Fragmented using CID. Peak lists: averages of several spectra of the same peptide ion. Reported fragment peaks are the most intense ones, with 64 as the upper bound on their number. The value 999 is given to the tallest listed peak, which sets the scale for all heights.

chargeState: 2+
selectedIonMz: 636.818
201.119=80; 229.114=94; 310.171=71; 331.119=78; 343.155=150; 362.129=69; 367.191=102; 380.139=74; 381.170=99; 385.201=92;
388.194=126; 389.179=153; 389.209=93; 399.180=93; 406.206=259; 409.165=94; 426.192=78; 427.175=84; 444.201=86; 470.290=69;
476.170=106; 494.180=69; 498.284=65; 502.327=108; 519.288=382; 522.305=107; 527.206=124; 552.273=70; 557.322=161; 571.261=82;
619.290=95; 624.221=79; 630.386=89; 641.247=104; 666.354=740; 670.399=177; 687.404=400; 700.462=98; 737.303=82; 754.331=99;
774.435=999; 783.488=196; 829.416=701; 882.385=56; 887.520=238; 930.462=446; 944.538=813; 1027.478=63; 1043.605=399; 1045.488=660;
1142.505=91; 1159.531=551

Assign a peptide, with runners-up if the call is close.
INDTYFIQMK, near certain, 99%

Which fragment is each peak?
331.12 = int NDT, 343.16 = b3, 362.13 = int DTY-18, 380.14 = int DTY, 388.19 = y3-18, 389.18 = y3-17, 389.21 = int FIQ, 406.21 = y3, 426.19 = b4-18, 427.18 = b4-17, 444.20 = b4, 494.18 = int NDTY, 519.29 = y4, 527.21 = int DTYF, 552.27 = int YFIQ, 571.26 = y9-18(2+), 666.35 = y5, 737.30 = b6-17, 754.33 = b6, 829.42 = y6, 930.46 = y7, 1027.48 = y8-18, 1045.49 = y8, 1142.51 = y9-17, 1159.53 = y9

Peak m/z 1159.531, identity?
At m/z 1159.531 the ion is y9, which denotes the last 9 residues (NDTYFIQMK), charge 1+.